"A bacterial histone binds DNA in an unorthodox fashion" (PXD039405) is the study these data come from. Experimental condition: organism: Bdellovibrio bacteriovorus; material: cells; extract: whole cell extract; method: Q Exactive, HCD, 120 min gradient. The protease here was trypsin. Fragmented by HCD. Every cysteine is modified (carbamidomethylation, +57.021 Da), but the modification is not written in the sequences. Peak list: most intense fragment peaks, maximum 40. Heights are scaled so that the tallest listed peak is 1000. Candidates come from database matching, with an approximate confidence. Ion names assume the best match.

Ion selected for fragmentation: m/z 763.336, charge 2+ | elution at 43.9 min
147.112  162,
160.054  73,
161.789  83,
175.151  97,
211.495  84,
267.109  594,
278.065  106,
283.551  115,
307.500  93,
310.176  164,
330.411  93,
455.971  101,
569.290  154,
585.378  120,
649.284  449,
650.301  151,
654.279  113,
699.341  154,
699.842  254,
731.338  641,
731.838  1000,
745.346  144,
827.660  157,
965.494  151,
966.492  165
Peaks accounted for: 147.112 -> y1 | 267.109 -> b2 | 310.176 -> y2 | 569.290 -> y5 | 731.338 -> precursor-CH4SO++ | 731.838 -> precursor-CH4SO++ isotope | 965.494 -> y9 | 966.492 -> y9 isotope
Shortlist:
1. HEM(ox)M(ox)PAVEASTYK	highly likely
Mods: oxidation on M3 and oxidation on M4; Calculated monoisotopic mass: 1524.6589 Da; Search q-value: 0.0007; Protein: Uncharacterized protein (B9G79_08850, A0A1Z3NDB6); Residues: 75-87; Protein's organism: Bdellovibrio bacteriovorus; Precursor neutral mass: 1524.657 Da